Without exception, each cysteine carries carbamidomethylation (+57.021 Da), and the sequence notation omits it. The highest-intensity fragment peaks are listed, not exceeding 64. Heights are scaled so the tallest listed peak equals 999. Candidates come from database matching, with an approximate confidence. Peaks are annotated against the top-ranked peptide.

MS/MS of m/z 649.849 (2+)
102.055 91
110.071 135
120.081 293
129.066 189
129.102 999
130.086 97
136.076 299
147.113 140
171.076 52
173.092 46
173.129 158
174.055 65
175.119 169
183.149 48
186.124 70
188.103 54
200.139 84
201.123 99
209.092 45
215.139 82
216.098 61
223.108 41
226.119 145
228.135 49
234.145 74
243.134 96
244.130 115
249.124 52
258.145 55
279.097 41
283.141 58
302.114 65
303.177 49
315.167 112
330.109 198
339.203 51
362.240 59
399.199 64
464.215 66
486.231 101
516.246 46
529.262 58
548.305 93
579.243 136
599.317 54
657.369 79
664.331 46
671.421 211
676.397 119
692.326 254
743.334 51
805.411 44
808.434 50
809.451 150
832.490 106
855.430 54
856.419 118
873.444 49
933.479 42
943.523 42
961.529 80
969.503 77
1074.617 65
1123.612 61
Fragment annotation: nothing assigned
Shortlist: unassigned
Measured neutral mass: 1297.683 Da

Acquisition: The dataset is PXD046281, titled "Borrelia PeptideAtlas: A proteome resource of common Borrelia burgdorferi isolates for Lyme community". Sample origin: Borreliella burgdorferi. Experimental condition: run type: fraction series; strain: B31-5A4; extract: total proteome, high pH reversed-phase fractionation; fraction: fraction 8.